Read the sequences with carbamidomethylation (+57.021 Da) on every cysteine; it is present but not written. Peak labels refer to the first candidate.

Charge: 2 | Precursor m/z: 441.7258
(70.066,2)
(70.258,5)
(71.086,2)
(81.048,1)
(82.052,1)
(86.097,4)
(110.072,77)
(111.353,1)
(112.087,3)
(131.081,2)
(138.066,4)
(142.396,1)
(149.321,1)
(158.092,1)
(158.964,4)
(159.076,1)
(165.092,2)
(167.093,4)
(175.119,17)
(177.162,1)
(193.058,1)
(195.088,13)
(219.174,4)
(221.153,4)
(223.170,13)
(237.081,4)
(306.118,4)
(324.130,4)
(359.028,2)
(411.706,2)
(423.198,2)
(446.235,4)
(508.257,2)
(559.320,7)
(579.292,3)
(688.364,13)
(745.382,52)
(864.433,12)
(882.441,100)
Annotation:
175.12	y1
446.24	y4
559.32	y5
688.36	y6
745.38	y7
195.09	b2
324.13	b3
508.26	b5
579.29	b6
158.09	y1-NH3
306.12	b3-H2O
167.09	a2
882.44	p
86.10	immonium L/I
110.07	immonium H
112.09	immonium R-NH3
Call: HGELAAER - very high
Explained intensity: 81%
Bonds covered: 7 of 7
Observed mass: 881.437 Da

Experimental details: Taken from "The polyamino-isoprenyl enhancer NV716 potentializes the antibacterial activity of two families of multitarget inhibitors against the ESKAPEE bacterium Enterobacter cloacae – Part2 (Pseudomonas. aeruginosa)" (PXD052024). The sample originates from Pseudomonas aeruginosa BWHPSA046. Enzyme: trypsin. Spectra from Q Exactive Plus. Note that fragments of known charge are reported as if singly charged.